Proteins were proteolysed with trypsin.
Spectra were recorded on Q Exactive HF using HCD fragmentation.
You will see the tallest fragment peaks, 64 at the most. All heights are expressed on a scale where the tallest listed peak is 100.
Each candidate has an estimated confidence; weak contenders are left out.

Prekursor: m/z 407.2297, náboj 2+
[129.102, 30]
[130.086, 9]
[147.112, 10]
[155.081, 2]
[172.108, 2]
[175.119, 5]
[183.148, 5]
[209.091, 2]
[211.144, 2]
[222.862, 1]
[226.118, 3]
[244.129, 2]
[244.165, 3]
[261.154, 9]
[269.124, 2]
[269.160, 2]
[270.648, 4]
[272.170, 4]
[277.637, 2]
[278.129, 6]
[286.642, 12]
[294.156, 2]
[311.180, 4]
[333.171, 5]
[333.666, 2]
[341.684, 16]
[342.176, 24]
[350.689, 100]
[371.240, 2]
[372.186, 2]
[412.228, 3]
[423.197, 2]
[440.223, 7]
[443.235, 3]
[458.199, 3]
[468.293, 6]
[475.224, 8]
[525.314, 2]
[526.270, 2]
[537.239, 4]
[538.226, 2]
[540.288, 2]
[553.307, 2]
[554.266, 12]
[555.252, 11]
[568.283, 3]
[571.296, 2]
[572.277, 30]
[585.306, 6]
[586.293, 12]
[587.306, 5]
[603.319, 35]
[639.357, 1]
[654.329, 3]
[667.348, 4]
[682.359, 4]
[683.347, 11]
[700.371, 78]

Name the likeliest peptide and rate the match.
1) LPGRENK | confident, 99%

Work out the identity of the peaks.
147.112,y1
261.154,y2
603.319,y5
700.371,y6
350.689,y6++
211.144,b2
553.307,b5
667.348,b6
129.102,y1-H2O
130.086,y1-NH3
244.129,y2-NH3
372.186,y3-H2O
585.306,y5-H2O
586.293,y5-NH3
682.359,y6-H2O
683.347,y6-NH3
341.684,y6-H2O++
342.176,y6-NH3++
183.148,a2
525.314,a5
639.357,a6
155.081,internal PG
311.180,internal PGR
440.223,internal PGRE
554.266,internal PGREN

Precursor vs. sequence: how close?
Computed m/z 407.2325, giving -6.9 ppm error.

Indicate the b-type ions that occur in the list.
b2, b5 and b6.

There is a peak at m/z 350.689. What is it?
Peak m/z 350.689 -> y6++: the last 6 residues (PGRENK), charge 2+.